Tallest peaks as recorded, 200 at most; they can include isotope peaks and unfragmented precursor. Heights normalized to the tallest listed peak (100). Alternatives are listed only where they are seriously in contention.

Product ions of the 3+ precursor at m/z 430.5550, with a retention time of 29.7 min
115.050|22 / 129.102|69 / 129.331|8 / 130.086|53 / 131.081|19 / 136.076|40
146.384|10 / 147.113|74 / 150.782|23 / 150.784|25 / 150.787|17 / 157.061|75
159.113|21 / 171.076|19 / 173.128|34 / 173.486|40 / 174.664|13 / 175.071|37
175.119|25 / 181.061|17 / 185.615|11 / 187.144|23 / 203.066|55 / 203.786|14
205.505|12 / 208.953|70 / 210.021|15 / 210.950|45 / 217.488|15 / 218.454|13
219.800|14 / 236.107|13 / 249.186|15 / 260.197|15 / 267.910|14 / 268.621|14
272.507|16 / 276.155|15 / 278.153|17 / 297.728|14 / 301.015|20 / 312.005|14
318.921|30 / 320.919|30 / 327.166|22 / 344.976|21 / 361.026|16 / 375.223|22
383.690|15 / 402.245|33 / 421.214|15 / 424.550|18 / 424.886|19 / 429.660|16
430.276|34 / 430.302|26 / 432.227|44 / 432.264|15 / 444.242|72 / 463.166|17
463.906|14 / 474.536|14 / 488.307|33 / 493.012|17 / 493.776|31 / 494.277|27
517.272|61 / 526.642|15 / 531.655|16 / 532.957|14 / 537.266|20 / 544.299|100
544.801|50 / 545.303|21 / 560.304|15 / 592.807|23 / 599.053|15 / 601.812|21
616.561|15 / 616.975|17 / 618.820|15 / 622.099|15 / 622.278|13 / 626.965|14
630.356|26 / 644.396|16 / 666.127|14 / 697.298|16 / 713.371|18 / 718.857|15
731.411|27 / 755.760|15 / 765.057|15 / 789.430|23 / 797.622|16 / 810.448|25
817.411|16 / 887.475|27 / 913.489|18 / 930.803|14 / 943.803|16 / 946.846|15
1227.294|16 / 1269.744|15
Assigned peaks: 147.113 is y1 +K, 278.153 is y2 +M, 432.227 is y4 +PG, 887.475 is y8, 444.242 is y8(2+), 493.776 is y9(2+) +V, 544.299 is y10(2+) +T, 601.812 is y11(2+) +D, 203.066 is b2 +SD, 129.102 is y1-H2O, 130.086 is y1-NH3, 592.807 is y11-H2O(2+), 175.071 is a2, 424.550 is parent-H2O(3+), 424.886 is parent-H2O(3+) isotope, 494.277 is y9(2+) isotope, 544.801 is y10(2+) isotope, 545.303 is y10(2+) 2nd isotope
Candidate: SDTVTRPTPGMK - 99%
PTMs: none | Calculated monoisotopic mass: 1288.6445 Da | Mass error: -1.1 ppm | Share of listed intensity explained: 30% | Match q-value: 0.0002 | Source protein: Aromatic amino acid beta-eliminating lyase/threonine aldolase domain-containing protein (CHLRE_10g423550v5, A8ICF1) | Protein positions: 19-30 | Protein's organism: Chlamydomonas reinhardtii

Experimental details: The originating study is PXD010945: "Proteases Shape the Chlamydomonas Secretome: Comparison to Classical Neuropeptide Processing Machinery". Derived from Chlamydomonas reinhardtii. Experimental condition: material: soluble secretome of mating gametes; extract: SDS-PAGE gel slice, tryptic digest. The digesting enzyme was trypsin. Mass spectrometer: Orbitrap Fusion.